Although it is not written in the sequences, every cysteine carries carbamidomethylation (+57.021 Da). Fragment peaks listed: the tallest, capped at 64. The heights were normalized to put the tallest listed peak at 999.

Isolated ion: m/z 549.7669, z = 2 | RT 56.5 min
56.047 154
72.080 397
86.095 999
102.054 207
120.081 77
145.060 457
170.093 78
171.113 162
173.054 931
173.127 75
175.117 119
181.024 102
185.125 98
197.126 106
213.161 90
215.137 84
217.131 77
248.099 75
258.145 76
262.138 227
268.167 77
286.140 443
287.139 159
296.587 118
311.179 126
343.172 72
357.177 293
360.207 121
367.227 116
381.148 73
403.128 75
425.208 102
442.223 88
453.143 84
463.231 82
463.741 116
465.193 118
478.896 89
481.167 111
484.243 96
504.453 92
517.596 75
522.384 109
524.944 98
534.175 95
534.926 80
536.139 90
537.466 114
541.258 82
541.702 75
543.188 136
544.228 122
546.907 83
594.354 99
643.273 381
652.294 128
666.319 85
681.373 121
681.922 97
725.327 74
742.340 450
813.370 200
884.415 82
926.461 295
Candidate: (+43.01)-EIAVSMYDK
Confidence: 90%
PTMs: carbamylation on the N-terminus | Explained intensity: 57% | Cleavages seen: 6 of 8 | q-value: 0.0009 | Measured neutral mass: 1097.519 Da | Residues the ladder does not order: S5-M6, D8-K9
Peak identities: 262.14: y2; 425.21: y3; 643.27: y5; 742.34: y6; 813.37: y7; 926.46: y8; 463.74: y8++; 173.05: b1; 286.14: b2; 357.18: b3; 725.33: y6-NH3; 145.06: a1; 258.15: a2; 541.26: precursor-NH3++; 171.11: int(AV); 72.08: imm V; 86.10: imm L/I; 102.05: imm E

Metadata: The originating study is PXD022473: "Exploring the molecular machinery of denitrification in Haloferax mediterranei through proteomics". The sample is from Haloferax mediterranei ATCC 33500. Experimental condition: strain: R-4 (ATCC 33500); material: membrane fraction (detergent micelles); genotype: wild type; treatment: anaerobic with 50 mM nitrate (denitrifying); time: 6 days anaerobic incubation; medium: 20% salt water with 0.5% yeast extract; extract: Triton X-100 solubilised membrane proteins; method: reversed-phase peptide LC, positive ESI QTOF, Auto MS/MS. Digestion of the proteins employed trypsin. Peptides were fragmented with CID.